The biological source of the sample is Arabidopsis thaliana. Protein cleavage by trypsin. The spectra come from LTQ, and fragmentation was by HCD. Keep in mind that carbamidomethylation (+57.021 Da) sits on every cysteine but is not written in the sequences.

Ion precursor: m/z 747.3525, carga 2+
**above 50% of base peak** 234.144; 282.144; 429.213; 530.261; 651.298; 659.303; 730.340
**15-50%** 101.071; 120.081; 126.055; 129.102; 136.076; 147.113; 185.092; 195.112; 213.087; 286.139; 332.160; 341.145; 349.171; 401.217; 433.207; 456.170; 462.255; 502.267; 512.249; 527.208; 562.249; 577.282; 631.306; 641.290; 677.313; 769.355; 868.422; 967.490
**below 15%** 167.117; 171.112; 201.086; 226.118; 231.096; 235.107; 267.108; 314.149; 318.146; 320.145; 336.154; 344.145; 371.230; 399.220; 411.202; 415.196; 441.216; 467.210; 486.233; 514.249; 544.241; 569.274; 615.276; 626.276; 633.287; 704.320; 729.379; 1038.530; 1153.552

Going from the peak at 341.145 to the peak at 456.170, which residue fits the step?
Gap 115.025: aspartate (D), residue mass 115.027.

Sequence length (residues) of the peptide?
It contains 13 residues.

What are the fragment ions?
147.113 -> y1 | 441.216 -> y3 | 569.274 -> y4 | 769.355 -> y6 | 868.422 -> y7 | 967.490 -> y8 | 1038.530 -> y9 | 1153.552 -> y10 | 577.282 -> y10^2 | 213.087 -> b2 | 341.145 -> b3 | 456.170 -> b4 | 527.208 -> b5 | 626.276 -> b6 | 129.102 -> y1-H2O | 185.092 -> a2 | 101.071 -> imm Q | 136.076 -> imm Y

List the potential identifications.
DPQDAVVAEQYMK (0.99)

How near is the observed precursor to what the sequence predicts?
Error +2.4 ppm vs. calculated m/z 747.3507.